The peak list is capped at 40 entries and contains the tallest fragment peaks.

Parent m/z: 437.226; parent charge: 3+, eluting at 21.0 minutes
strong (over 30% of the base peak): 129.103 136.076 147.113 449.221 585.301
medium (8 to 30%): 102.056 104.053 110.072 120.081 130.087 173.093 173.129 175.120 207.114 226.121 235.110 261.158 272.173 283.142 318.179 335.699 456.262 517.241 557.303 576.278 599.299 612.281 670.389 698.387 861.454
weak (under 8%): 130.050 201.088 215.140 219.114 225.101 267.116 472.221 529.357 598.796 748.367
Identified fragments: 147.113 is y_1 | 261.158 is y_2 | 318.179 is y_3 | 449.221 is y_4 | 612.281 is y_5 | 598.796 is y_10²⁺ | 456.262 is b_4 | 585.301 is b_5 | 698.387 is b_6 | 861.454 is b_7 | 129.103 is y_1-H2O | 130.087 is y_1-NH3 | 670.389 is a_6 | 472.221 is ARDE internal | 102.056 is immonium E | 104.053 is immonium M | 136.076 is immonium Y | 599.299 is y_10²⁺ 13C
Top candidate: LARDELYMGNK (confident)
Mods: none
Formula: C56H92N16O18S
Monoisotopic mass: 1308.6496 Da
Explained intensity: 67%
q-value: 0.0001
Source protein: NAD-dependent malic enzyme, mitochondrial (MAE1, P36013)
Organism: Saccharomyces cerevisiae
Residues whose order the peaks leave open: A2-D4

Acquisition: Sample source (organism): Saccharomyces cerevisiae. Conditions of this sample: material: mitochondria; genotype: fmp40 deletion; method: Orbitrap Exploris 480, DDA positive mode. The protease used was trypsin. Spectra were acquired by HCD fragmentation.